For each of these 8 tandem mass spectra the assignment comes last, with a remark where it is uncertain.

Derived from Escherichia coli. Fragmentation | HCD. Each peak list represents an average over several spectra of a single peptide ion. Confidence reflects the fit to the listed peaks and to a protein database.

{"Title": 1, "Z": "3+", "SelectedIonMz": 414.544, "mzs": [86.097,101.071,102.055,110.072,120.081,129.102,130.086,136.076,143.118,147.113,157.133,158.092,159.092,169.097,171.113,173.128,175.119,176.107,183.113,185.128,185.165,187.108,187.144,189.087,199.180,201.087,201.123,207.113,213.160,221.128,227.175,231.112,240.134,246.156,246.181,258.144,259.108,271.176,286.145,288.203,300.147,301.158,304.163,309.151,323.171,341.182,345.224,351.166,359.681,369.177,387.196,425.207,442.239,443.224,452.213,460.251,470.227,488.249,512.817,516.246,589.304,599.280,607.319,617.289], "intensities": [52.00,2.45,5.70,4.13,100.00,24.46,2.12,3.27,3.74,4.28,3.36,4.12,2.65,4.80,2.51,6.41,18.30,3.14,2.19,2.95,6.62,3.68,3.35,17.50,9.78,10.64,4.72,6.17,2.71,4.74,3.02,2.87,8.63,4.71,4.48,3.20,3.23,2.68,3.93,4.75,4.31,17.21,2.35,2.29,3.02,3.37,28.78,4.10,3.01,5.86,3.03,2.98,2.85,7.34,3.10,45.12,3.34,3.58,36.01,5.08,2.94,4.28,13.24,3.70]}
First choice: EKEFTFN(+0.98)GIR, 0.99
Backbone bonds with an ion: 6 of 9
Fragment annotation: 120.08 (imm. F) | 86.10 (imm. L/I) | 460.25 (y4) | 345.22 (y3) | 175.12 (y1) | 607.32 (y5) | 240.13 (b2-H2O) | 443.22 (y4-NH3) | 369.18 (b3-H2O) | 102.06 (a1) | 516.25 (b4-H2O) | 288.20 (y2) | 158.09 (y1-NH3) | 143.12 (int GI-CO) | 617.29 (b5-H2O) | 258.14 (b2) | 442.24 (y4-H2O) | 271.18 (y2-NH3) | 171.11 (int GI) | 304.16 (y5^2) | 309.15 (b5-H2O^2)

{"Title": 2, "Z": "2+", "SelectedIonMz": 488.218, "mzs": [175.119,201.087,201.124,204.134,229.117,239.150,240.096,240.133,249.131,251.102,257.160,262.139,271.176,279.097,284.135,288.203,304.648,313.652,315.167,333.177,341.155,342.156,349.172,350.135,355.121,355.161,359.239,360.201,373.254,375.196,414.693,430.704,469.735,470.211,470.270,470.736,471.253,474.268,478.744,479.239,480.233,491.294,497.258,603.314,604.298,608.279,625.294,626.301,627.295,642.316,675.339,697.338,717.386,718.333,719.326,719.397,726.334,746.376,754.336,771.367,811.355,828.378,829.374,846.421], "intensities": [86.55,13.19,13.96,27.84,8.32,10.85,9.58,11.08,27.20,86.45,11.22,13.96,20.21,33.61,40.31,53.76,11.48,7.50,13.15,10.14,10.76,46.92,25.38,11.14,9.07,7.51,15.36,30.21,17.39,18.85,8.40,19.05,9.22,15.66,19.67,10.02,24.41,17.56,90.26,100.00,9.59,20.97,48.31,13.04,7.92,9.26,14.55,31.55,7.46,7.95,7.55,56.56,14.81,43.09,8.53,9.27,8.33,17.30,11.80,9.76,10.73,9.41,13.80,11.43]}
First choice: DYAEHGQR, 0.99
Backbone bonds with an ion: 6 of 7
Fragment annotation: 175.12 (y1) | 251.10 (a2) | 697.34 (y6) | 497.26 (y4) | 279.10 (b2) | 626.30 (y5) | 360.20 (y3) | 249.13 (y4^2) | 349.17 (y6^2) | 430.70 (y7^2) | 304.65 (y5-H2O^2) | 350.14 (b3) | 480.23 (y4-NH3) | 313.65 (y5^2) | 627.30 (y5 iso1)

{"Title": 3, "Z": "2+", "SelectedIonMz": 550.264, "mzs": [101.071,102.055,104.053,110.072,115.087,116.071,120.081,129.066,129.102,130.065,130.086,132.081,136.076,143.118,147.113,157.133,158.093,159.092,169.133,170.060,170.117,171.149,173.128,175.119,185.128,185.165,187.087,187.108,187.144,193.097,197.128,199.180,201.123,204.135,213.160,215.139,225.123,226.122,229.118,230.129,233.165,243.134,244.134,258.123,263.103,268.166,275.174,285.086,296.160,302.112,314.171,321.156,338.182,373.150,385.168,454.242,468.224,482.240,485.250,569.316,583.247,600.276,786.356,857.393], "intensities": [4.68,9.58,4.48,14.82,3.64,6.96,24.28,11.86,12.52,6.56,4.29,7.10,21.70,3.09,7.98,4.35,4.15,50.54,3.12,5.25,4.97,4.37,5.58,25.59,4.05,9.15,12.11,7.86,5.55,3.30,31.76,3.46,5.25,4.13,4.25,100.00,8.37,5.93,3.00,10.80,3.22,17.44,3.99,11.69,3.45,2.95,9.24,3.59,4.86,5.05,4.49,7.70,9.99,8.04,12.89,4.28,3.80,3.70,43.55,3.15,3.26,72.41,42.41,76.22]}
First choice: EIAWDFYR, 0.99
Backbone bonds with an ion: 6 of 7
Fragment annotation: 215.14 (a2) | 857.39 (y6) | 600.28 (y4) | 159.09 (imm. W) | 485.25 (y3) | 786.36 (y5) | 175.12 (y1) | 120.08 (imm. F) | 136.08 (imm. Y) | 243.13 (b2) | 385.17 (y5-NH3^2) | 258.12 (int AW) | 230.13 (int AW-CO) | 338.18 (y2) | 102.06 (a1) | 225.12 (b2-H2O) | 373.15 (int AWD) | 321.16 (y2-NH3) | 302.11 (int WD) | 296.16 (b3-H2O) | 314.17 (b3) | 157.13 (int IA-CO) | 158.09 (y1-NH3) | 185.13 (int IA) | 244.13 (b2 iso1) | 468.22 (y3-NH3) | 482.24 (b4-H2O) | 263.10 (int DF) | 583.25 (y4-NH3)

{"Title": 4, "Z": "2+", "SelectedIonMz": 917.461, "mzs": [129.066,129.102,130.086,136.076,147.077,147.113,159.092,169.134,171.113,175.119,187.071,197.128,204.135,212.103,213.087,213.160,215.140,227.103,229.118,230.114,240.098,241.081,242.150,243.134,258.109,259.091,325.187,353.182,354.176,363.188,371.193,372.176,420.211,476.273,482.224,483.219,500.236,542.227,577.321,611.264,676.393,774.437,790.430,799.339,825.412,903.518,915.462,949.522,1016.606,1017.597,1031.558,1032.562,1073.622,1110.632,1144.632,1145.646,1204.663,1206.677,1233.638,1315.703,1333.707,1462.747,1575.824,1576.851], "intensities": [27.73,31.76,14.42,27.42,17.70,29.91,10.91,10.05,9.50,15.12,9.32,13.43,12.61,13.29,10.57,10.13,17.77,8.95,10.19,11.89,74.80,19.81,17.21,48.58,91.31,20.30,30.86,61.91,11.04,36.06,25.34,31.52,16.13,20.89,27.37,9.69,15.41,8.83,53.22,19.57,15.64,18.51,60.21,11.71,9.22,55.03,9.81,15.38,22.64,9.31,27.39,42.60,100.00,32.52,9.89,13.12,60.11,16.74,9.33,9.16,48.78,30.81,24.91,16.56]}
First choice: EQ(+0.98)LEEMGLINVTLSEK, 0.99
Backbone bonds with an ion: 13 of 15
Fragment annotation: 1073.62 (y10) | 790.43 (y7) | 1204.66 (y11) | 903.52 (y8) | 577.32 (y5) | 1333.71 (y12) | 243.13 (int Q(+0.98)L) | 363.19 (y3) | 129.10 (y1-H2O) | 372.18 (b3) | 1462.75 (y13) | 147.11 (y1) | 1575.82 (y14) | 1016.61 (y9) | 476.27 (y4) | 259.09 (b2) | 241.08 (b2-H2O) | 215.14 (int TL) | 1576.85 (y14 iso1) | 676.39 (y6) | 130.09 (y1-NH3) | 197.13 (int TL-H2O) | 171.11 (int GL) | 1017.60 (y9 iso1) | 1315.70 (y12-H2O)

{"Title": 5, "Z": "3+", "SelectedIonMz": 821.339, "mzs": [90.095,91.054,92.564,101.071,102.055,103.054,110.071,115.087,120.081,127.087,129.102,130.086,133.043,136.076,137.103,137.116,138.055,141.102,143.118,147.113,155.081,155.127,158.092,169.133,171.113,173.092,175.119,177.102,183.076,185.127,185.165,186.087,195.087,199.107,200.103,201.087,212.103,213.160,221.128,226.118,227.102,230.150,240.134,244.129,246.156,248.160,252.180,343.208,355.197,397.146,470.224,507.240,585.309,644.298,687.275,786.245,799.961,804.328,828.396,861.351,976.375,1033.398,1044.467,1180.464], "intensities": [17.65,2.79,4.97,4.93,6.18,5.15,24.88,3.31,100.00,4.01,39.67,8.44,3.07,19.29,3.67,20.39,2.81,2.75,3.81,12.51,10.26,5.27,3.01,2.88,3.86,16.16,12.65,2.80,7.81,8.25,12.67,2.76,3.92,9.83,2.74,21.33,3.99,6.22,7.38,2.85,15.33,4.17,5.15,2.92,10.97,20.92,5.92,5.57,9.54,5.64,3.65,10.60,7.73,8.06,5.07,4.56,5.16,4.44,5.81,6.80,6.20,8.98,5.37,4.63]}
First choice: EAFPEKN(+0.98)GCGFTFGDGC(+57.02)HGSDTK, 0.90
Backbone bonds with an ion: 10 of 22
Fragment annotation: 120.08 (imm. F) | 129.10 (y1-H2O) | 110.07 (imm. H) | 201.09 (b2) | 248.16 (y2) | 173.09 (a2) | 227.10 (int PE) | 147.11 (y1) | 507.24 (y5) | 199.11 (int PE-CO) | 355.20 (int PEK) | 1033.40 (y10) | 130.09 (y1-NH3) | 644.30 (y6) | 183.08 (b2-H2O) | 861.35 (y8) | 976.38 (y9) | 102.06 (a1) | 397.15 (int HGSD) | 1180.46 (y11) | 804.33 (y7) | 230.15 (y2-H2O) | 195.09 (int HG) | 470.22 (int PEKN(+0.98)) | 133.04 (imm. C(cam)) | 244.13 (int KN(+0.98))

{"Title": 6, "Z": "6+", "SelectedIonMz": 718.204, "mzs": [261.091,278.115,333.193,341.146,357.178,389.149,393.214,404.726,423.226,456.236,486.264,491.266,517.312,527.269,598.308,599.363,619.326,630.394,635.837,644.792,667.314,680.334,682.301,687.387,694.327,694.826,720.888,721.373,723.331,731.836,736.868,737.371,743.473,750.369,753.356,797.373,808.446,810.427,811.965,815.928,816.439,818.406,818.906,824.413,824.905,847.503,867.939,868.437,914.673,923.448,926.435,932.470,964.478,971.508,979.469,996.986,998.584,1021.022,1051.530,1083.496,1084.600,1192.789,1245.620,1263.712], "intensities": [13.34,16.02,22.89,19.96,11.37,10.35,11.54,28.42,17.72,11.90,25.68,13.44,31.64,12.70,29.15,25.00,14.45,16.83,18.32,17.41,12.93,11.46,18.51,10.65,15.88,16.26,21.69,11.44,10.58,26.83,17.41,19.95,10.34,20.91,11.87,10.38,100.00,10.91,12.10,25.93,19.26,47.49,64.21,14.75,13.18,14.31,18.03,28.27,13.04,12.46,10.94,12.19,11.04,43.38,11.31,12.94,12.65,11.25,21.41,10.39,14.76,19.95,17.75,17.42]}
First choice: EKPTFLVANKTDGLDPDQAVVDFYSLGLGEIYPIAASHGR, 0.60
Fragment annotation: 808.45 (y8) | 971.51 (y9) | 598.31 (y6) | 404.73 (y8^2) | 486.26 (y9^2) | 720.89 (y14^2) | 341.15 (int PDQ) | 635.84 (y12^2) | 1084.60 (y10) | 527.27 (y5) | 357.18 (int GLGE) | 1021.02 (b19^2)

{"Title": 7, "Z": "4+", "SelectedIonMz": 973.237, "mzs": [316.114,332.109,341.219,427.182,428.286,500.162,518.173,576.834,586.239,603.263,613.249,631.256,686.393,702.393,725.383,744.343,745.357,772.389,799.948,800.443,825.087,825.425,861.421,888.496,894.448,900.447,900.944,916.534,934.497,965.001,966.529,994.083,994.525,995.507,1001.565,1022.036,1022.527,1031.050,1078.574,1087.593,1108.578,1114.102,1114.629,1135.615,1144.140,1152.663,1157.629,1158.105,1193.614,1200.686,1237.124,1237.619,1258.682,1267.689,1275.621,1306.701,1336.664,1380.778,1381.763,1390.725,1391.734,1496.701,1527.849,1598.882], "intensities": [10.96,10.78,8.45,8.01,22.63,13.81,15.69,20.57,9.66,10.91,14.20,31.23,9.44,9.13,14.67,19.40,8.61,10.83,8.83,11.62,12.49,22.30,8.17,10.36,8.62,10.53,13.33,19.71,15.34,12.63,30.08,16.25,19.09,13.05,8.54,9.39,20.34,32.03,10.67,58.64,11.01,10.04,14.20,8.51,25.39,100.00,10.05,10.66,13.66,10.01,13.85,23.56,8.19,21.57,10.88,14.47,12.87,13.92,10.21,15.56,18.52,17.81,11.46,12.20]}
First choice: ELVSDDFVLLSGDDASALDFMQLGGHGVISVTANVAAR, 0.90
Backbone bonds with an ion: 10 of 37
Fragment annotation: 1022.53 (y20^2 iso1) | 1391.73 (y15-NH3) | 1390.73 (b13) | 1336.66 (y27^2) | 1275.62 (b12) | 1078.57 (y21^2) | 888.50 (y9) | 1157.63 (y12) | 1114.10 (y22^2) | 1022.04 (y20^2) | 702.39 (y7) | 1001.57 (y10)

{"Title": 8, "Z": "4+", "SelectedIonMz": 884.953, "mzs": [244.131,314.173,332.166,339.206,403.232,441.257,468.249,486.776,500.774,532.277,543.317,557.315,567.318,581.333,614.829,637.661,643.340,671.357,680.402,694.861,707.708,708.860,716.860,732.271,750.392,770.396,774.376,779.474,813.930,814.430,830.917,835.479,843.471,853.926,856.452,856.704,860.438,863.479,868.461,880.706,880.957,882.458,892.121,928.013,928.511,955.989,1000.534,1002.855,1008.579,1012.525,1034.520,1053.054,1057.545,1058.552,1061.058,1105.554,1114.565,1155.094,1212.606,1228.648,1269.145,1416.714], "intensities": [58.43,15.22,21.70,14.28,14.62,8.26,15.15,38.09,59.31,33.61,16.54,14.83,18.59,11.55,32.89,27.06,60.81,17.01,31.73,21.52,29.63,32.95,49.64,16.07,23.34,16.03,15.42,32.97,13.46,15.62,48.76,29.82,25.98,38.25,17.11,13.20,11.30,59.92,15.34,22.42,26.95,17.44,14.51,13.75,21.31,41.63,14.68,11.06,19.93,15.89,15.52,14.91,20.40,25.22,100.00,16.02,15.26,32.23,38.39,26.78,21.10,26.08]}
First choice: DVLREHIHIDGMPLHIIDTAGLREASDEVER, 0.99
Backbone bonds with an ion: 15 of 30
Fragment annotation: 1061.06 (y19^2) | 643.34 (b11^2) | 863.48 (b7) | 500.77 (b8^2) | 716.86 (y13^2) | 830.92 (y15^2) | 955.99 (y17^2) | 1212.61 (y22^2) | 532.28 (y4) | 708.86 (b12^2) | 614.83 (b10^2) | 1155.09 (y21^2) | 835.48 (a7) | 707.71 (y19^3) | 637.66 (y17^3) | 880.96 (parent-NH3^4 iso1) | 1228.65 (b10) | 1416.71 (b12) | 750.39 (b6) | 880.71 (parent-NH3^4) | 1269.15 (y23^2) | 882.46 (b15^2) | 770.40 (y21^3) | 1012.53 (y18^2) | 814.43 (b14^2 iso1) | 774.38 (y14^2) | 1053.05 (b18^2) | 557.32 (b9^2) | 1000.53 (b8) | 403.23 (y3) | 892.12 (y24^3) | 813.93 (b14^2)